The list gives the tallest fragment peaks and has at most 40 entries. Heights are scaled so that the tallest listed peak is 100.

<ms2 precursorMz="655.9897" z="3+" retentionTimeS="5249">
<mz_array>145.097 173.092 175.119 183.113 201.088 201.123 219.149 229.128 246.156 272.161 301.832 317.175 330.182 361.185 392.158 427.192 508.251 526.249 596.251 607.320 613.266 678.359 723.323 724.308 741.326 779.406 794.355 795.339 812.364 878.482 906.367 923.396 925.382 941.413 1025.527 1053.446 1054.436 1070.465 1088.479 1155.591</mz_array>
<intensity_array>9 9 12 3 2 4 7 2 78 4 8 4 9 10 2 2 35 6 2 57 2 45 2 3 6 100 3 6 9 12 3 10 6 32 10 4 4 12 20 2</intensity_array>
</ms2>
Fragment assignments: y1 +R 175.119 | y2 +A 246.156 | y3 +D 361.185 | y4 +F 508.251 | y5 +V 607.320 | y6 +A 678.359 | y7 +T 779.406 | y8 +V 878.482 | b5 427.192 | b6 +W 613.266 | b7 +Q 741.326 | b8 +A 812.364 | b9 +E 941.413 | b10 +F 1088.479 | y2-NH3 229.128 | b6-NH3 596.251 | b7-H2O 723.323 | b7-NH3 724.308 | b8-H2O 794.355 | b8-NH3 795.339 | b9-H2O 923.396 | b10-H2O 1070.465 | int. TA-CO 145.097 | int. TA 173.092 | int. VT-H2O 183.113 | int. AE 201.088 | int. VT 201.123 | int. VTA 272.161
Suggested sequence: GPNGTWQAEFVTAVFDAR, 0.99
PTMs: none
Calculated monoisotopic mass: 1964.9381 Da
Organism: Sordaria macrospora
Order taken from the database: G1-T5

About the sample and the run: Organism: Sordaria macrospora. The sample: strain: R19027 (wild type); genotype: wild type; genome: PRJNA391581; material: mycelium; time: 7 days; medium: BMM liquid medium; method: trypsin digestion, pH 8. Proteins were cut into peptides with trypsin.